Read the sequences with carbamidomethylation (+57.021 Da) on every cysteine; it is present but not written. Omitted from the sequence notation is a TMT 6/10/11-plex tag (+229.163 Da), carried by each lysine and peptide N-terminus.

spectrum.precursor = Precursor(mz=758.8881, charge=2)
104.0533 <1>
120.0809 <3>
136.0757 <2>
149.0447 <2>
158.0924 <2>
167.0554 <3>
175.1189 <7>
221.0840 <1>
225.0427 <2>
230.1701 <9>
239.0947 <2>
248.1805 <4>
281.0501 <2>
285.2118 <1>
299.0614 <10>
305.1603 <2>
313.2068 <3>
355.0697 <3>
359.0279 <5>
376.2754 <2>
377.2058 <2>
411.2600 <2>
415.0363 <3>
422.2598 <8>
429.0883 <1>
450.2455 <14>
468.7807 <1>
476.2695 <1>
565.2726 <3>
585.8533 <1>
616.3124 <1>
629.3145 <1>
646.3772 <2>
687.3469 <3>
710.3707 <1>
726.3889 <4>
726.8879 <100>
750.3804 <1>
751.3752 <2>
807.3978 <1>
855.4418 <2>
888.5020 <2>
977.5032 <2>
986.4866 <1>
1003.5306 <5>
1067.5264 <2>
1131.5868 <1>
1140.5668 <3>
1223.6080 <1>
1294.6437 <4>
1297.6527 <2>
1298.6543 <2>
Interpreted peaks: 175.1189 is y1 | 450.2455 is y3 | 565.2726 is y4 | 807.3978 is y6 | 977.5032 is y8 | 1140.5668 is y9 | 377.2058 is b1 | 710.3707 is b4 | 1067.5264 is b7 | 158.0924 is y1-NH3 | 305.1603 is y2-NH3 | 476.2695 is b2-CH4SO | 646.3772 is b4-CH4SO | 888.5020 is b6-CH4SO | 1003.5306 is b7-CH4SO | 1131.5868 is b8-CH4SO | 726.8879 is precursor-CH4SO^2+ | 104.0533 is imm(M) | 120.0809 is imm(F) | 136.0757 is imm(Y) | 230.1701 is cleaved tag
Rank 1: M[+15.9949]YGILEDQFR (firm, 99%)
Modified residues: oxidation on M1
Formula: C65[13C]4H106N15[15N]O20S
Theoretical neutral mass: 1515.7595 Da
Error: +1.4 ppm
Matched intensity: 67%
Bonds covered: 6 of 9
Source protein: Small ribosomal subunit protein uS4 (rpsD, A0A6P1ZCP6)
Neutral mass: 1515.762 Da
Order not fixed by the main ion series: G3-I4, L5-E6, Q8-F9

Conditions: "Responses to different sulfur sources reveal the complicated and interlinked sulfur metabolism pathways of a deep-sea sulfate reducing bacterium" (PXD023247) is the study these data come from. organism=Oceanidesulfovibrio marinus. Conditions of this sample: run type: fraction series; strain: CS1; material: cells. Digestion of the proteins employed trypsin. Peptides were fragmented with HCD and the spectra were recorded on Q Exactive Plus.